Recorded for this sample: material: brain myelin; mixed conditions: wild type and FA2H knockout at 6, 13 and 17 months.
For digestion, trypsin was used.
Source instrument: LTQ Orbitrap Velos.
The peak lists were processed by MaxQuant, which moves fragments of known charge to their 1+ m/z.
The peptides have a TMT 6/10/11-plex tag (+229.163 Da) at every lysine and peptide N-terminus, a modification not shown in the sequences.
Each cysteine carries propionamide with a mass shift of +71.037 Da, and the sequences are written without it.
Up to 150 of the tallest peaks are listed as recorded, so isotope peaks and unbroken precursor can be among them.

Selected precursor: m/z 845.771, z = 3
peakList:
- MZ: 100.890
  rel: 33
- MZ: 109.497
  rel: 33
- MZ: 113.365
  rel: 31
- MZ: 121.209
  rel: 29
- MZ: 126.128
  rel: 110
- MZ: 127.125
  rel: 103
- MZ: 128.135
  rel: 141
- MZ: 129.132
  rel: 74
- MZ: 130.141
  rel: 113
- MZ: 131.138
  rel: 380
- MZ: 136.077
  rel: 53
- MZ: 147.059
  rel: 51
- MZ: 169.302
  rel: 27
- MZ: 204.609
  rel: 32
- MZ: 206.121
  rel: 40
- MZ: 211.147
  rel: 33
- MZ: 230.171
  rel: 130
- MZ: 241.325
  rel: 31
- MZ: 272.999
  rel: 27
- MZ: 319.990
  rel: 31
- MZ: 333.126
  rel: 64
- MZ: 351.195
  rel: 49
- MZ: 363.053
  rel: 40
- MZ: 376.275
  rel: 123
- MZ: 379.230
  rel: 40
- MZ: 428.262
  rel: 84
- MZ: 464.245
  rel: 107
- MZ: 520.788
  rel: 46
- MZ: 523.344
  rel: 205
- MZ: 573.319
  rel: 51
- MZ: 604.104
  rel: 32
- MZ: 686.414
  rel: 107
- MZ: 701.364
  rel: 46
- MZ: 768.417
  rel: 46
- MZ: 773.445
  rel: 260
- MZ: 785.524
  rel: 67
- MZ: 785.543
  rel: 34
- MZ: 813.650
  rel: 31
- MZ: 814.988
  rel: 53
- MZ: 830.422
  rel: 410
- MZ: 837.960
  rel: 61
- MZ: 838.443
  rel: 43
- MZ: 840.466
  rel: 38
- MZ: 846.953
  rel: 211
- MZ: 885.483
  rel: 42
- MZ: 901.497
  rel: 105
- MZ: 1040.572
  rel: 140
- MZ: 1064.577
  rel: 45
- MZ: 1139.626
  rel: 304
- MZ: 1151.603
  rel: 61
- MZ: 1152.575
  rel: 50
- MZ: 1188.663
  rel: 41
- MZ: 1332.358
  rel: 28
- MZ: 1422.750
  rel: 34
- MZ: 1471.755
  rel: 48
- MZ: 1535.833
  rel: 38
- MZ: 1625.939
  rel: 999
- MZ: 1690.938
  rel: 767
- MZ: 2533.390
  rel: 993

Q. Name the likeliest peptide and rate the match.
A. SQQQEPLVCASYQSYFK (0.99)

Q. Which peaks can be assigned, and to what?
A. 126.128 reporter ion, 127.125 reporter ion, 128.135 reporter ion, 129.132 reporter ion, 130.141 reporter ion, 131.138 reporter ion, 136.077 immonium Y, 230.171 whole tag, 333.126 int(CAS), 376.275 y1, 523.344 y2, 573.319 b3, 686.414 y3, 701.364 b4, 773.445 y4, 830.422 b5, 901.497 y5, 1040.572 b7, 1064.577 y6, 1139.626 b8, 1151.603 y7, 1471.755 b11

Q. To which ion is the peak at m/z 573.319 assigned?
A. The peak at m/z 573.319 belongs to b3, i.e. the first 3 residues (SQQ), charge 1+.

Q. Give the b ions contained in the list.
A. b3, b4, b5, b7, b8 and b11.

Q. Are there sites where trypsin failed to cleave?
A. No site was missed.

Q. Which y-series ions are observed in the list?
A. y1, y2, y3, y4, y5, y6 and y7.